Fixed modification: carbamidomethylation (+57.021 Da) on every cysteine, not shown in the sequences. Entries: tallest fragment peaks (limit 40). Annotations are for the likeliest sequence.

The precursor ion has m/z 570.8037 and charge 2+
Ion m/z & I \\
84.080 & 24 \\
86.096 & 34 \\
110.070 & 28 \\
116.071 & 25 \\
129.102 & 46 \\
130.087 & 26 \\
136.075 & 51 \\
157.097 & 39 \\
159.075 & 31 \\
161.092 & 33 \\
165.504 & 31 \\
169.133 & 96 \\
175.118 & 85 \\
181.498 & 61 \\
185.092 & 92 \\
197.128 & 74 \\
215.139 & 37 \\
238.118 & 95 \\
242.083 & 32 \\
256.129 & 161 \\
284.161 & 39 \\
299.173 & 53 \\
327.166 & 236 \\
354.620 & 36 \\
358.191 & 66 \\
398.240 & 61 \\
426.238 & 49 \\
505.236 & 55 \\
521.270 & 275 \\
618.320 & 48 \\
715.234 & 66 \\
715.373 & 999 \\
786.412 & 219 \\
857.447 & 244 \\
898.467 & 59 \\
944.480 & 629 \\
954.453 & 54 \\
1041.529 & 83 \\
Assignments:
86.096  Imm-L/I
157.097  internal PS-CO
159.075  internal SA
169.133  a2
175.118  y1
185.092  internal PS
197.128  b2
238.118  internal PSA-H2O
256.129  internal PSA
284.161  b3
327.166  internal PSAA
358.191  y6 2+
398.240  a5
426.238  b5
505.236  y4
521.270  y10 2+
618.320  y5
715.373  y6
786.412  y7
857.447  y8
944.480  y9
1041.529  y10
Proposed peptides:
#1 VPSAAPLSQDR (99%)
Modifications: none | Molecular formula: C48H81N15O17 | Calculated mass: 1139.5935 Da | Precursor error: -0.6 ppm | Explained intensity: 85% | Bonds covered: 8 of 10 | Observed mass: 1139.593 Da | Order taken from the database: S8-D10

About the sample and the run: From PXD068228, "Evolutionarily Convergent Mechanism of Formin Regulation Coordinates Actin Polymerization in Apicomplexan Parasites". Biological source: Toxoplasma gondii ME49. Sample details: strain: ME49; extract: in-gel tryptic digest. The protease here was trypsin. Spectrometer: Orbitrap Eclipse.